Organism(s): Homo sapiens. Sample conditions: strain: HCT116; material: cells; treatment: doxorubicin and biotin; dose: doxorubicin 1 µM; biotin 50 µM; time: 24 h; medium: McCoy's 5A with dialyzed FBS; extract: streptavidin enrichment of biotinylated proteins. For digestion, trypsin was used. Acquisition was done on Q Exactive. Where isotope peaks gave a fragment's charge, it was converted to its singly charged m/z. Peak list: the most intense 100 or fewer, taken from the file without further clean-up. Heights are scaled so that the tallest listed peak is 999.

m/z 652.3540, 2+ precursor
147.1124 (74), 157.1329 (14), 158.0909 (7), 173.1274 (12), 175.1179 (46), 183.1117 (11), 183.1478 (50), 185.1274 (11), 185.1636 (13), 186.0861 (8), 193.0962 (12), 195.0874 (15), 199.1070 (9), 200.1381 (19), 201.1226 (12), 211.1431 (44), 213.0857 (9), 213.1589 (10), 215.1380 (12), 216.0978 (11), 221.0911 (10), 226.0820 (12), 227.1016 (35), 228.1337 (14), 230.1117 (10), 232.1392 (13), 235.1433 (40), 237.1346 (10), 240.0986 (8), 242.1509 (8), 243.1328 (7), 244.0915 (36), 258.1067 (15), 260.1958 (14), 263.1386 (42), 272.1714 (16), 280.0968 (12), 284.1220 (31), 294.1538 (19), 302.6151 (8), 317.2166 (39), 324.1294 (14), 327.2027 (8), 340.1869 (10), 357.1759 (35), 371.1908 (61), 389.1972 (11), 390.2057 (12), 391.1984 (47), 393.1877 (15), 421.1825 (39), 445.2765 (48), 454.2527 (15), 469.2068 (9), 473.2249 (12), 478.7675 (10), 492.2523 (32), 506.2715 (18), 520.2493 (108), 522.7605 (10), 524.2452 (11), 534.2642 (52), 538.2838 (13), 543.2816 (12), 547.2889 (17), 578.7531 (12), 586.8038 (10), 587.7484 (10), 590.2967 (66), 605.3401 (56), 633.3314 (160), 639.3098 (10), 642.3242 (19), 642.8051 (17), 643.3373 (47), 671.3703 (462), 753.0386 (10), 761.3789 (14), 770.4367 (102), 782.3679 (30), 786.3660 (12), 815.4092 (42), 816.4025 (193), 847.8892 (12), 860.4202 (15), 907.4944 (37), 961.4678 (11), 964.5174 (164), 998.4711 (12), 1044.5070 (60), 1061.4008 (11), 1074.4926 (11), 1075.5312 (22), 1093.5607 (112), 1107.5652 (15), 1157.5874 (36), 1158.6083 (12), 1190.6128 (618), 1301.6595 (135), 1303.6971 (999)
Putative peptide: LPEGHVPEGAGLK (99%)
Modified residues: none
Precursor mass error: +0.2 ppm
Share of listed intensity explained: 71%
Cleavages seen: 10 of 12
Protein match: Protein AHNAK2 (AHNAK2, Q8IVF2)
Taxon: Homo sapiens
Peak identities:
y1+: 147.1124
a2+: 183.1478
int(GAG): 186.0861
int(GH): 195.0874
int(PE-CO): 199.1070
b2+: 211.1431
int(PE): 227.1016
int(HV): 237.1346
int(EGA-H2O): 240.0986
int(AGL): 242.1509
int(EGA): 258.1067
y2+: 260.1958
int(PEG): 284.1220
int(GHV): 294.1538
y3+: 317.2166
int(EGH): 324.1294
b3+: 340.1869
int(PEGH): 421.1825
y5+: 445.2765
y9++: 454.2527
a5+: 506.2715
int(PEGHV): 520.2493
b11++: 522.7605
b5+: 534.2642
y11-H2O++: 538.2838
y11++: 547.2889
y12-H2O++: 586.8038
a6+: 605.3401
b6+: 633.3314
y7+: 671.3703
y8+: 770.4367
y9+: 907.4944
y10+: 964.5174
b11+: 1044.5070
y11+: 1093.5607
b12+: 1157.5874
y12+: 1190.6128
prec+: 1303.6971